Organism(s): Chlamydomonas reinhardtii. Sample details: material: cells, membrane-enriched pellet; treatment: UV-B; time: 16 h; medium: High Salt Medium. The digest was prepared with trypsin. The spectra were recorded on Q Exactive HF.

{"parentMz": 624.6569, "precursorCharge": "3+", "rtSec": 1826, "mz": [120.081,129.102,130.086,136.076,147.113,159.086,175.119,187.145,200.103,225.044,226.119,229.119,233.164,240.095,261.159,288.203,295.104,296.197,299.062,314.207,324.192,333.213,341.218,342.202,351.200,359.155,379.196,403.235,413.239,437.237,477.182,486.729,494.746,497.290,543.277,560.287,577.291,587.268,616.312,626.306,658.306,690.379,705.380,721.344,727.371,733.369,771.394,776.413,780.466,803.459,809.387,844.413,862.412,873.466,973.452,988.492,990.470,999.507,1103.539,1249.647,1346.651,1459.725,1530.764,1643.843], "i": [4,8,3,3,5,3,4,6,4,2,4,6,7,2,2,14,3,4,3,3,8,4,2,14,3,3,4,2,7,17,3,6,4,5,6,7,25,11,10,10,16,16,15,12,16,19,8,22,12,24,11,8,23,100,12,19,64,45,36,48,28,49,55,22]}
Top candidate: (fo)-VTLALDKDDPAKEDSVK
P(correct): 80%
Next best: something else (prob. 20%)
Measured neutral mass: 1870.949 Da
Peak identities:
129.10 y1-H2O
130.09 y1-NH3
147.11 y1
229.12 b2
314.21 a3
324.19 b3-H2O
333.21 y3
342.20 b3
359.16 DKD internal
413.24 b4
437.24 y8 2+
494.75 y9 2+
616.31 y11 2+
705.38 y6
776.41 y7
873.47 y8
988.49 y9
999.51 b9
1346.65 y12
1459.73 y13
1530.76 y14
1643.84 y15